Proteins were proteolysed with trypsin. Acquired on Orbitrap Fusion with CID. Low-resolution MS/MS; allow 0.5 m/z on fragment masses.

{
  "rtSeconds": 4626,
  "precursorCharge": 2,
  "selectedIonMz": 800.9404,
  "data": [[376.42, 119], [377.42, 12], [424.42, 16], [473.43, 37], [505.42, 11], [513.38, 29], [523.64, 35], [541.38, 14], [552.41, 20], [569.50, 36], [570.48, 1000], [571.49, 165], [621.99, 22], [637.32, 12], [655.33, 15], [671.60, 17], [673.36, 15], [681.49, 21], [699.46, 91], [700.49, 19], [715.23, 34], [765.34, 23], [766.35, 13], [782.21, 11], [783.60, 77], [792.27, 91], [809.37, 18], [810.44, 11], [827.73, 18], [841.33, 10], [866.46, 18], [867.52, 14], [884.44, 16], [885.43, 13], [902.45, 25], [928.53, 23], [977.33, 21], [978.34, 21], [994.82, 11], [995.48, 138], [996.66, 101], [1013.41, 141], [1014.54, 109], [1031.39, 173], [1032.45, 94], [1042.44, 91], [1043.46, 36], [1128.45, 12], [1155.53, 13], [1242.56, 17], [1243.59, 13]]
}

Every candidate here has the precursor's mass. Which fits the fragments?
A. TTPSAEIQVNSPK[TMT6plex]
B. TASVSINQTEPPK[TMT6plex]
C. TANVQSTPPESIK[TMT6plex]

B
Counting the matched b and y ions gives 6 for A, 15 for B and 2 for C.

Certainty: 99%
Fragment annotation:
y1	376.42
y2	473.43
y3	570.48
y4	699.46
y6	928.53
y7	1042.44
y9++	621.99
y11++	715.23
b9	902.45
b10	1031.39
y4-H2O	681.49
y8-H2O++	569.50
b10-H2O	1013.41
precursor-H2O++	792.27
y1 isotope	377.42
y3 isotope	571.49
y4 isotope	700.49
b10 isotope	1032.45
y7 isotope	1043.46